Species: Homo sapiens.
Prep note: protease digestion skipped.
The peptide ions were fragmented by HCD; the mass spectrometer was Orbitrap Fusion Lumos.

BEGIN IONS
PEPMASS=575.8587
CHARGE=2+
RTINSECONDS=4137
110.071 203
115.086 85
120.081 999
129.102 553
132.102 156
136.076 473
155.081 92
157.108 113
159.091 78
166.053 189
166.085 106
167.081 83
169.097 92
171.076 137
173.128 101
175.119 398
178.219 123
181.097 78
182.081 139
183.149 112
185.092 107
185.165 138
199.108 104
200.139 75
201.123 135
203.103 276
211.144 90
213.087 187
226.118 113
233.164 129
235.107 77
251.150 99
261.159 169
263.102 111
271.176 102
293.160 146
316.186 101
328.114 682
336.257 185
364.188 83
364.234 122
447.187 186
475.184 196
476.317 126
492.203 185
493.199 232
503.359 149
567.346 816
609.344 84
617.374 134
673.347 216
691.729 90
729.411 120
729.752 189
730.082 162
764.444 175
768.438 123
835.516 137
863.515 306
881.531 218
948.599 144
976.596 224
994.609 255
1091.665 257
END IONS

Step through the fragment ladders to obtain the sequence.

The neutral mass is 1149.703 Da for the 2+ precursor at m/z 575.8587.

y ions, from the C-terminus, starting at water plus a proton (19.018):
y1 175.119: +156.101 = R
y ion 768.438: +593.319 = an open gap
y ion 881.531: +113.093 = L/I
y ion 994.609: +113.078 = L/I
Last y ion to whole peptide (MH+): 156.10 = R

Starting from a proton (1.007), the b series reads from the N-terminus:
b ion 617.374: +616.367 = an open gap
b ion 764.444: +147.070 = F
b ion 863.515: +99.071 = V
b ion 976.596: +113.081 = L/I
From the end of the b ladder to the whole peptide (MH+, less water): 156.10 = R

b 617.374 plus y 768.438 differs from the neutral mass plus two protons by 234.09 = a gap that may be A + Y, or F + S, or H + P (this step gives no order)

Reading, N- to C-terminus: RLL(234.09 Da)FVLR (unresolved stretches are given as masses). L stands for leucine or isoleucine, which have the same mass.

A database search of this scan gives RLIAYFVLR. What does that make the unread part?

- AY: calculated 234.100, observed 234.09
The whole peptide comes to 1149.702 Da, against 1149.703 measured.

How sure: 99%
Assigned peaks:
| m/z | ion |
|---|---|
| 175.119 | y(1) |
| 768.438 | y(6) |
| 881.531 | y(7) |
| 994.609 | y(8) |
| 617.374 | b(5) |
| 764.444 | b(6) |
| 863.515 | b(7) |
| 976.596 | b(8) |
| 157.108 | y(1)-H2O |
| 271.176 | y(2)-NH3 |
| 835.516 | a(7) |
| 948.599 | a(8) |
| 567.346 | parent-NH3 2+ |
| 120.081 | imm F |
| 136.076 | imm Y |